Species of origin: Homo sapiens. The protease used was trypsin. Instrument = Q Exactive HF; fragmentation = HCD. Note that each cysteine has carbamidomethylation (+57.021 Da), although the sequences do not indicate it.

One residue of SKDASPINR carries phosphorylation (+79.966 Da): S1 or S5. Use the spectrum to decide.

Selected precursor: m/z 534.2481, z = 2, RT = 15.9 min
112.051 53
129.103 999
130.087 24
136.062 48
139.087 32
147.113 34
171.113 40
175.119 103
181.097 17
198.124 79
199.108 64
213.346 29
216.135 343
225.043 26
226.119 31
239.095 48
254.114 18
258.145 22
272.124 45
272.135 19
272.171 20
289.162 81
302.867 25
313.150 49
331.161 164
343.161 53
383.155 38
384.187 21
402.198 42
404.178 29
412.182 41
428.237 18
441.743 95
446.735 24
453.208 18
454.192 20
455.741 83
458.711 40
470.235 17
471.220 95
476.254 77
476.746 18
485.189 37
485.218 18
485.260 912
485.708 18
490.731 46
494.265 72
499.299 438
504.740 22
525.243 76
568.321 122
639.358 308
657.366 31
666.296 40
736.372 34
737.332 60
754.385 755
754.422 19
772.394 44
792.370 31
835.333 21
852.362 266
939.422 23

Fits S5, not S1: b_2 at 216.135, b_3 at 331.161 and y_7 at 852.362. Answer: S5 (SKDAS[+79.9663]PINR).

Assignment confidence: 99%
Assignments: 175.119 [y_1], 198.124 [b_2-H2O], 199.108 [b_2-NH3], 216.135 [b_2], 272.135 [y_2-NH3], 289.162 [y_2], 313.150 [b_3-H2O], 331.161 [b_3], 384.187 [b_4-H2O], 402.198 [b_4], 441.743 [y_8-H3PO4^2], 471.220 [b_5-H3PO4], 485.260 [precursor-H3PO4^2], 490.731 [y_8^2], 499.299 [y_4], 525.243 [precursor-H2O^2], 568.321 [y_5-H3PO4], 639.358 [y_6-H3PO4], 666.296 [y_5], 737.332 [y_6], 754.385 [y_7-H3PO4], 835.333 [y_7-NH3], 852.362 [y_7]